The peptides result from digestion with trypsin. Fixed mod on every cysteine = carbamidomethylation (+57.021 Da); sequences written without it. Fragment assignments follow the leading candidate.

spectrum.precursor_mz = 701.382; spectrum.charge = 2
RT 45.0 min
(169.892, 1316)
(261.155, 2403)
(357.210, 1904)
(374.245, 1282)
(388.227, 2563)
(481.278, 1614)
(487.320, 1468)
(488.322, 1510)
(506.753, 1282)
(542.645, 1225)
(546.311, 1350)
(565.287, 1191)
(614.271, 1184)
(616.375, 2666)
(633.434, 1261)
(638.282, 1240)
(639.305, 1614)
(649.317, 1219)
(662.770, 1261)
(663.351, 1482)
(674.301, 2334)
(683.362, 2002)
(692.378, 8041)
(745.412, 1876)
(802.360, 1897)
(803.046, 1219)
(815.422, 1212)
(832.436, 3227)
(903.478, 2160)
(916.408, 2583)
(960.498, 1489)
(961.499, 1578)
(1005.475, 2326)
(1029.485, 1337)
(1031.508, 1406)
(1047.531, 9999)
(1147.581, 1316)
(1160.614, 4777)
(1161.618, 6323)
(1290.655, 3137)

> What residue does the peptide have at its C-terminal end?
Lysine (K).

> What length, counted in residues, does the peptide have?
The peptide has 13 residues.

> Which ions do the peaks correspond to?
261.155 y(2), 374.245 y(3), 487.320 y(4), 616.375 y(5), 745.412 y(6), 832.436 y(7), 903.478 y(8), 960.498 y(9), 1047.531 y(10), 1160.614 y(11), 357.210 y(3)-NH3, 815.422 y(7)-NH3, 481.278 b(5)-H2O, 692.378 precursor-H2O++, 961.499 y(9) iso1, 1161.618 y(11) iso1

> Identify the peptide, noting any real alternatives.
QLLSGASEELLNK
Conf.: 99%